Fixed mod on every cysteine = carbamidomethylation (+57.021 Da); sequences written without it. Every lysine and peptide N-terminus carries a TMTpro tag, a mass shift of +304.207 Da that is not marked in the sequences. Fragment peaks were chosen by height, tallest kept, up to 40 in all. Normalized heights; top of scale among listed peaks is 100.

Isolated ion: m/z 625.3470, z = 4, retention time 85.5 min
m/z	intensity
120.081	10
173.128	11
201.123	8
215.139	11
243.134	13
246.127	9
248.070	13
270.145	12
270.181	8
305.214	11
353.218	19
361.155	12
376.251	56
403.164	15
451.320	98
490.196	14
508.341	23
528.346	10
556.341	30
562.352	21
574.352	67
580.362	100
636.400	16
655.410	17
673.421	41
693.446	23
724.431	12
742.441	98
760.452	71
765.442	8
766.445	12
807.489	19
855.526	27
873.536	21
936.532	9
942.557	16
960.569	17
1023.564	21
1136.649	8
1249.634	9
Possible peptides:
  APTVSISCLELSENLEK (confidence 0.99)
Chemical formula: C96[13C]14H186N22[15N]4O36S | Mass error: -0.2 ppm | Matched intensity: 85% | Backbone bonds with an ion: 13 of 16 | Protein: Proton-coupled zinc antiporter SLC30A1 (Slc30a1, Q62720) | Position in protein: 461-477 | Observed mass: 2497.359 Da | Order taken from the database: P2-T3, C8-E10
Peak labels: internal TV-CO = 173.128, internal TV = 201.123, internal LE-CO = 215.139, internal LE = 243.134, internal SC = 248.070, whole tag = 305.214, internal ISC = 361.155, b1 = 376.251, internal CLE = 403.164, y1 = 451.320, internal SCLE = 490.196, b3-H2O = 556.341, y2-H2O = 562.352, b3 = 574.352, y2 = 580.362, b4-H2O = 655.410, b4 = 673.421, y3 = 693.446, b5-H2O = 742.441, b5 = 760.452, y4 = 807.489, b6-H2O = 855.526, b6 = 873.536, y5 = 936.532, b7-H2O = 942.557, b7 = 960.569, y6 = 1023.564, y7 = 1136.649

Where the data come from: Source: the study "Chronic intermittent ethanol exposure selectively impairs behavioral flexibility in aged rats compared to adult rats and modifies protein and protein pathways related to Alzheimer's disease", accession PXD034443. Sample organism: Rattus norvegicus. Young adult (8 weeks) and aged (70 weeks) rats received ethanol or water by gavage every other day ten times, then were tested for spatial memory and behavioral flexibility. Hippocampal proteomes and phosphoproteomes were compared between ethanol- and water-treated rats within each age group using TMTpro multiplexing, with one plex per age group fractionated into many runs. Experimental condition: material: hippocampus; time: young adult (8 weeks old at start); tmt mix: ethanol gavage and water gavage rats; fraction: 24. Cleavage enzyme: trypsin. Analysis was carried out on Q Exactive HF.